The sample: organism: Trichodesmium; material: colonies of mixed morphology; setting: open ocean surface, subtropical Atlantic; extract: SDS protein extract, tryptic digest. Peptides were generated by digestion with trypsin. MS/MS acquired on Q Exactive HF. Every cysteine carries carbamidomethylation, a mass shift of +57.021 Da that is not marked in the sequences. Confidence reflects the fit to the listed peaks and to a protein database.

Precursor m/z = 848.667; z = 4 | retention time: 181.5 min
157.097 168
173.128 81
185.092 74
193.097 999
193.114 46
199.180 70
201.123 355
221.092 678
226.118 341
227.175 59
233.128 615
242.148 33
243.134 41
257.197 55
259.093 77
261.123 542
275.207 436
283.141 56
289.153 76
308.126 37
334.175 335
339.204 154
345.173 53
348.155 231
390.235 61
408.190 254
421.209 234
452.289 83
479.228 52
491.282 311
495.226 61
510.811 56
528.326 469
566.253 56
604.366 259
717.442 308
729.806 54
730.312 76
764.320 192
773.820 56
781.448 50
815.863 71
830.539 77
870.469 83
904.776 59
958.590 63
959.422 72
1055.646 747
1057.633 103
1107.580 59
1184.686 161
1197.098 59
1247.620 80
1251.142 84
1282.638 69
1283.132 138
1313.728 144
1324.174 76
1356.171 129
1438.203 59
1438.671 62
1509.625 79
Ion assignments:
275.207: y2
390.235: y3
491.282: y4
604.366: y5
830.539: y7
958.590: y8
1055.646: y9
528.326: y9 2+
1184.686: y10
1313.728: y11
1282.638: y22 2+
1356.171: y23 2+
221.092: b2
334.175: b3
421.209: b4
257.197: y2-H2O
1324.174: y23-CH4SO 2+
193.097: a2
157.097: int SP-CO
173.128: int IS-CO
185.092: int SP
199.180: int IL-CO
201.123: int IS
226.118: int PQ
227.175: int IL
233.128: int PY-CO
242.148: int QI
243.134: int LE
259.093: int EE
261.123: int PY
339.204: int PQI
348.155: int SPY
408.190: int PYF
452.289: int PQIL
479.228: int PYFA
495.226: int SPYF
1283.132: y22 2+ 13C
Peptide: GYISPYFATDM(+15.99)ERMEASLEEPQILITDKK
Confidence: low
Other contenders: GYISPYFATDMERM(+15.99)EASLEEPQILITDKK (low)
The peaks do not settle the modification site.
Measured neutral mass: 3390.639 Da